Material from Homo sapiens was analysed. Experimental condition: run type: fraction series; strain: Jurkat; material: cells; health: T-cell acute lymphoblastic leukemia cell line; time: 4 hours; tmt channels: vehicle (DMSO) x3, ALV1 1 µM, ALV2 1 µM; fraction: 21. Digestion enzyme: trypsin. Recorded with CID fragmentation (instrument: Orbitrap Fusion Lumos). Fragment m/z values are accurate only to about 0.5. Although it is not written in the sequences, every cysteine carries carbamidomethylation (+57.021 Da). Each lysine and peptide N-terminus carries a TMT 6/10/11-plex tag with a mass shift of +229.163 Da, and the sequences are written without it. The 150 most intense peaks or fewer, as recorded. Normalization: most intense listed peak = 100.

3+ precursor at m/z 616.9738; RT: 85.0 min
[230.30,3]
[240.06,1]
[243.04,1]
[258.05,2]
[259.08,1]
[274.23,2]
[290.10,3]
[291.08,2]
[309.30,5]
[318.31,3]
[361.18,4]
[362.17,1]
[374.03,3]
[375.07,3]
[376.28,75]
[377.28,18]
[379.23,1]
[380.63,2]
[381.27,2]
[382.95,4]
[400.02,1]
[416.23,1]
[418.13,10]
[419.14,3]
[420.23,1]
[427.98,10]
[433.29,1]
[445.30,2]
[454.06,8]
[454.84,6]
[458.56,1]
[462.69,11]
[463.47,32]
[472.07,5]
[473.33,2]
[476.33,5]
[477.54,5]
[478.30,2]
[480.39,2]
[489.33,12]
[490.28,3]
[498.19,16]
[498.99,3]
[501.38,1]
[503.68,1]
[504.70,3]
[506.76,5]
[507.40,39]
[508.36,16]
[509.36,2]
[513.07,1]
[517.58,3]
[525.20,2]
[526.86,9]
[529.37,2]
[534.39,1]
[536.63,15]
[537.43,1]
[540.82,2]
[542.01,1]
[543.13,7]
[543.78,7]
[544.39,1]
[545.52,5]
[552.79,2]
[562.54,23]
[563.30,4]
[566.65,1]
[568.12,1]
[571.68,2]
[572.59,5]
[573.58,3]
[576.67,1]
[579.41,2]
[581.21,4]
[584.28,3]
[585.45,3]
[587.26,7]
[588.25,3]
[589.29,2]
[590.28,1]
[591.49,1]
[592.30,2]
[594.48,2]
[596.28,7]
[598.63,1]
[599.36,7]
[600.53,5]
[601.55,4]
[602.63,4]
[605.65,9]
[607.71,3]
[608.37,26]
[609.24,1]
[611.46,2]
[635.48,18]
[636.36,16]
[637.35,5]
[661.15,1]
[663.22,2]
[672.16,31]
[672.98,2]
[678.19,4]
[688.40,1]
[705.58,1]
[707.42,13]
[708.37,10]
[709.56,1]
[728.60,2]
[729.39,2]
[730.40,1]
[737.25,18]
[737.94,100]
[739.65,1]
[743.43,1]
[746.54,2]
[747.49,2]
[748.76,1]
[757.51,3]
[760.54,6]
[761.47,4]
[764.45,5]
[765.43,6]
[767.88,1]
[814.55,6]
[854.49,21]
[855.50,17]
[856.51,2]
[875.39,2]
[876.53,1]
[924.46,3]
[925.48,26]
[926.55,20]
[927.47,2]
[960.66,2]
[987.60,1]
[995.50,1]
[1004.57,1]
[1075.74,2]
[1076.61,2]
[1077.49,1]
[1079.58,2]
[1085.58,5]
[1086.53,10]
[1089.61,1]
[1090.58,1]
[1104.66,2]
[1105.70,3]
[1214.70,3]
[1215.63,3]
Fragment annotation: 376.28 -> y1 +K; 507.40 -> y2 +M; 635.48 -> y3 +Q; 764.45 -> y4 +E; 924.46 -> y5 +C; 462.69 -> y5++; 498.19 -> y6++ +A; 473.33 -> b2 +QD; 707.42 -> b4 +YA; 854.49 -> b5 +F; 427.98 -> b5++; 925.48 -> b6 +A; 463.47 -> b6++; 1085.58 -> b7 +C; 1214.70 -> b8 +E; 672.16 -> b9++ +Q; 747.49 -> y4-NH3; 489.33 -> y2-H2O or y6-H2O++; 737.25 -> b10++ or y10-H2O++; 377.28 -> y1 M+1; 508.36 -> y2 M+1
Suggested sequence: QDYAFACEQMK
Reliability: near certain
Modifications: only the fixed ones | Calculated monoisotopic mass: 1847.8952 Da | Precursor mass error: +2.4 ppm | Bond coverage: 8 of 10 | Protein match: Leukocyte receptor cluster member 8 (LENG8, Q96PV6) | Protein's organism: Homo sapiens | Precursor neutral mass: 1847.900 Da